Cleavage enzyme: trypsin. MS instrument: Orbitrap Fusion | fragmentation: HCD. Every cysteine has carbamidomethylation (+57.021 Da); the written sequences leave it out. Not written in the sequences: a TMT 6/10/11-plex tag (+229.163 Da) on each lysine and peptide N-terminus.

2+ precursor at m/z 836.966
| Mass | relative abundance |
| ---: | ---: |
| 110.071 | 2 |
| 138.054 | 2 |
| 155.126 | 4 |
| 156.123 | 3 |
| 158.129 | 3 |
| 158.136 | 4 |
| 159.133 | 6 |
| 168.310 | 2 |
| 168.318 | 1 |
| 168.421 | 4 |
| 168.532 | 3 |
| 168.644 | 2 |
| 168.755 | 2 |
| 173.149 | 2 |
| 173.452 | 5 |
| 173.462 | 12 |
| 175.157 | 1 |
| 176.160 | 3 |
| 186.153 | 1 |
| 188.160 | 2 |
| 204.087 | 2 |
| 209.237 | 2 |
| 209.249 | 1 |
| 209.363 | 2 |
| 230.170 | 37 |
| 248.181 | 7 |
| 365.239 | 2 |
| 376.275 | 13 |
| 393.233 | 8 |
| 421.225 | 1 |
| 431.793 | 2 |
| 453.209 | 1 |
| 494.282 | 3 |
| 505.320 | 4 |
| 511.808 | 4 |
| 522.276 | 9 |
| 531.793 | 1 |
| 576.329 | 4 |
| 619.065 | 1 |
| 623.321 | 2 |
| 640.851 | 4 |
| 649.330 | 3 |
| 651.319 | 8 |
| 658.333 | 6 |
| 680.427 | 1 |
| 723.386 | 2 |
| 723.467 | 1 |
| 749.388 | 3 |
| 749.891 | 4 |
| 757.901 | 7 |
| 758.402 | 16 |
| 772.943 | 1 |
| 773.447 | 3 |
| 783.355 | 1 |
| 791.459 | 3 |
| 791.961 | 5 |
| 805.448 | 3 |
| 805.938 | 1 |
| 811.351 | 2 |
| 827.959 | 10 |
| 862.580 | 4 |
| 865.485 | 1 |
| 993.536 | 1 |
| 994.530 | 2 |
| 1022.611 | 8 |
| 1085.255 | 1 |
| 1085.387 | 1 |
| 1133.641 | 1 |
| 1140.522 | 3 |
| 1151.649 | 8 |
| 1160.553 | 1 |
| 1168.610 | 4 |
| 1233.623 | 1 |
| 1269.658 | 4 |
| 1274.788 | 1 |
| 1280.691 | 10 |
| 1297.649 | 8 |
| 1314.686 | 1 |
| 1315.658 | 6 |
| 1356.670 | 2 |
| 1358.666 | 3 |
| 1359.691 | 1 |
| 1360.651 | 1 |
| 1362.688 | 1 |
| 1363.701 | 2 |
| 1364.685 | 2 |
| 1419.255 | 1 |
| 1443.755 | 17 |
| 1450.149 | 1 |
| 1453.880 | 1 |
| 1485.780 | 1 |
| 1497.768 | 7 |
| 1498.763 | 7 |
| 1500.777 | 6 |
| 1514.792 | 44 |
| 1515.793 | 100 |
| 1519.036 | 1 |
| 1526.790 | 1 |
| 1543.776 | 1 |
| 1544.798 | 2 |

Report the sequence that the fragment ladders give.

Precursor at m/z 836.966 and 2+, hence neutral mass 1671.917 Da.

y-ion ladder, read starting at the C-terminus, from H2O plus a proton (19.018):
y1 376.275: +357.257 = K(+229.16)
y2 505.320: +129.045 = E
y3 862.580: +357.260 = K(+229.16)
y4 1022.611: +160.031 = C(+57.02)
y5 1151.649: +129.038 = E
y6 1280.691: +129.042 = E
Spacing between the final y ion and MH+: 392.23 = Y with the terminal +229.16

Reading the b ions from the N-terminus, with a proton (1.007) as the start:
b1 393.233: +392.226 = Y with the terminal +229.16
b2 522.276: +129.043 = E
b3 651.319: +129.043 = E
b4 811.351: +160.032 = C(+57.02)
b5 1168.610: +357.259 = K(+229.16)
b6 1297.649: +129.039 = E
From the final b ion to the whole peptide (MH+ minus water): 357.27 = K(+229.16)

Peptide match YEECKEK; calc. mass 1671.911 Da.

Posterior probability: 0.99
Interpreted peaks:
  376.275 y1
  505.320 y2
  862.580 y3
  1022.611 y4
  511.808 y4²⁺
  1151.649 y5
  576.329 y5²⁺
  1280.691 y6
  640.851 y6²⁺
  393.233 b1
  522.276 b2
  651.319 b3
  811.351 b4
  1168.610 b5
  1297.649 b6
  649.330 b6²⁺
  1133.641 y5-H2O
  365.239 a1
  494.282 a2
  623.321 a3
  783.355 a4
  1269.658 a6
  827.959 p-H2O²⁺
  230.170 intact tag